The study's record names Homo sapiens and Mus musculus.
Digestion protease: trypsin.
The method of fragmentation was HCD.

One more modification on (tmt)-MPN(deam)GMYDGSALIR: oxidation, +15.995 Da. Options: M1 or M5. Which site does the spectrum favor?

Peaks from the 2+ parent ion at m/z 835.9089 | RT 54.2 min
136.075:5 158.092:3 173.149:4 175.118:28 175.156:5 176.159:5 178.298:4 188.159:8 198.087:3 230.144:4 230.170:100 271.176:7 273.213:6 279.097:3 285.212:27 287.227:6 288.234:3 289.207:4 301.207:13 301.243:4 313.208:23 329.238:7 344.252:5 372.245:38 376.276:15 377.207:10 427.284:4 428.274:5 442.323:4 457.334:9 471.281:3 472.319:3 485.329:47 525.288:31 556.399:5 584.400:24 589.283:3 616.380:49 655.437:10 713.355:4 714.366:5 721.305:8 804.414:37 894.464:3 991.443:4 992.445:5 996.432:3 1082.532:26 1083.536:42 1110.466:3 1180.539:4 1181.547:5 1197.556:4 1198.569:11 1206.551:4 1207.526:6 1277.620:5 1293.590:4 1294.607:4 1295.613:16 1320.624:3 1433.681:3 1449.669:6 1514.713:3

The site is M1, and the peptide is written (tmt)-M(ox)PN(deam)GMYDGSALIR. The signal assigned to b1 at 377.207, y10 at 1082.532 and y12 at 1294.607 is compatible with M1 and not with M5.

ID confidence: 99%
Peak labels:
- imm Y, 136.075
- y1-NH3, 158.092
- y1, 175.118
- tag ion, 230.170
- y2-NH3, 271.176
- b1, 377.207
- y4, 472.319
- b3-CH4SO, 525.288
- b3, 589.283
- y6, 616.380
- y7-NH3, 714.366
- y8, 894.464
- b7-CH4SO, 991.443
- b7-CH4SO iso1, 992.445
- y10, 1082.532
- y11-NH3, 1180.539
- y11-NH3 iso1, 1181.547
- y11, 1197.556
- y12, 1294.607